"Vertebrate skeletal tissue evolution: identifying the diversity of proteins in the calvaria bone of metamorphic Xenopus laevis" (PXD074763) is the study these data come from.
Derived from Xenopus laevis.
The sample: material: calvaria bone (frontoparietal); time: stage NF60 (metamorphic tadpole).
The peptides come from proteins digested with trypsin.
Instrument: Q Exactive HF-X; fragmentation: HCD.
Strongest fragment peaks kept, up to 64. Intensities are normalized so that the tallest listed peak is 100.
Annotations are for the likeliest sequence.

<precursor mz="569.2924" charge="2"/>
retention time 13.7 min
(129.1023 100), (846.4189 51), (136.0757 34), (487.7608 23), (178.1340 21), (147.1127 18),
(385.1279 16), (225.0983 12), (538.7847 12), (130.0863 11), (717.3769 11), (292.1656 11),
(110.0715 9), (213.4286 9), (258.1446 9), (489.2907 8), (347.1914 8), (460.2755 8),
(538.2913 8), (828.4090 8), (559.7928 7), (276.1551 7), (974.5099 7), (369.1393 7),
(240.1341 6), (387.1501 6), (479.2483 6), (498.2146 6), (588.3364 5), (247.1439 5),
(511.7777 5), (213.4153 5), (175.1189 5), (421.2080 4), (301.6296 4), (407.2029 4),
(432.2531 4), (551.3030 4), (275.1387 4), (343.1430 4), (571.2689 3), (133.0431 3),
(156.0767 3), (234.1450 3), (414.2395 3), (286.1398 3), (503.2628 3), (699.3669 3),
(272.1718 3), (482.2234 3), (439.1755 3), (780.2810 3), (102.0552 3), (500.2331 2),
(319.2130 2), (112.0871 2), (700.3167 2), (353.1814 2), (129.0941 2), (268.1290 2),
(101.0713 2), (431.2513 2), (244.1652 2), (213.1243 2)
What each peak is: 129.10 y1-H2O, 846.42 y7, 136.08 imm. Y, 487.76 y8(2+), 147.11 y1, 130.09 y1-NH3, 717.38 y6, 292.17 b2, 258.14 y2-H2O, 347.19 y3, 460.28 y4, 828.41 y7-H2O, 276.16 y2, 974.51 y8, 369.14 internal EEQ-H2O, 387.15 internal EEQ, 479.25 y8-NH3(2+), 588.34 y5, 421.21 b3, 275.14 b2-NH3, 699.37 y6-H2O, 102.06 imm. E, 500.23 internal EEQL, 101.07 imm. Q
Potential peptides:
1. YKEEQLAEK (very high)
Mods: none; Chemical formula: C50H80N12O18; Theoretical neutral mass: 1136.5714 Da; Mass error: -1.0 ppm; Intensity explained: 63%; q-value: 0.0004; Precursor neutral mass: 1136.570 Da; Order not fixed by the main ion series: none